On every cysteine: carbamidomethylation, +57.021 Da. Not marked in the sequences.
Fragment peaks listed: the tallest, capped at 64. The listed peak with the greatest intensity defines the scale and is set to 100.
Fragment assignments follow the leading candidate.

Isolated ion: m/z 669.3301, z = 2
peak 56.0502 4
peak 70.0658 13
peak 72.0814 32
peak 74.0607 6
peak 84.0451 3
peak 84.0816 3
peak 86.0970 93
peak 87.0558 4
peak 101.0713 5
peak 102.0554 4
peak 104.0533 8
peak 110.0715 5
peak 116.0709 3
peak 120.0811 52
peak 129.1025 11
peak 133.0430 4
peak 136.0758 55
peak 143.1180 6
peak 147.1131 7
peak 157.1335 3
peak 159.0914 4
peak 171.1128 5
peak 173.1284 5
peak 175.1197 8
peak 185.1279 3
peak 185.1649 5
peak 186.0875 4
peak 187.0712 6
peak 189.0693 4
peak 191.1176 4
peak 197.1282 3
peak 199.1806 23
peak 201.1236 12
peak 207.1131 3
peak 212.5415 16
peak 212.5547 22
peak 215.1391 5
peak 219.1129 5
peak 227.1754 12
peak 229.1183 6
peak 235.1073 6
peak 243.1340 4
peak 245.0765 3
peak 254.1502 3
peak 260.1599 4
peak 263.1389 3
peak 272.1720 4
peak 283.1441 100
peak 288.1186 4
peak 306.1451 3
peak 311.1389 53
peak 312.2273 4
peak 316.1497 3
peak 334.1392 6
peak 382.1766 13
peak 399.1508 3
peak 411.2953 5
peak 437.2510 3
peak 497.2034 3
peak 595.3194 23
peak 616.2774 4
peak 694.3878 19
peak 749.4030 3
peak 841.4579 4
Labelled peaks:
  175.12 y1
  437.25 y3
  595.32 y5
  694.39 y6
  841.46 y7
  311.14 b2
  382.18 b3
  497.20 b4
  283.14 a2
  187.07 internal AD
  191.12 internal FA-CO
  219.11 internal FA
  263.14 internal YV
  334.14 internal FAD
  72.08 imm. V
  74.06 imm. T
  120.08 imm. F
  136.08 imm. Y
Leading candidate: YFADFVGTYVR (prob. 99%)
Calculated mass: 1336.6452 Da | Mass error: +0.3 ppm | Cleavages seen: 7 of 10 | Species: Cryptococcus neoformans

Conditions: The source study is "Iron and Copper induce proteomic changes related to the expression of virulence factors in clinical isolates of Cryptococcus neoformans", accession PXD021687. The biological material was derived from Cryptococcus neoformans VNI. The study asks how combined iron and copper exposure changes the cytoplasmic proteome of two clinical isolates of Cryptococcus neoformans var. grubii VNI with high and low pathogenicity. Each isolate was grown in minimal medium with or without 50 µM iron plus 500 µM copper, in four biological replicates, and the conditions were compared by label-free quantitative proteomics. Recorded for this sample: strain: clinical isolate 2807 (VNI); material: cytoplasmic protein extract of yeast cells; medium: minimal medium. For digestion, trypsin was used. Recorded on Q Exactive HF.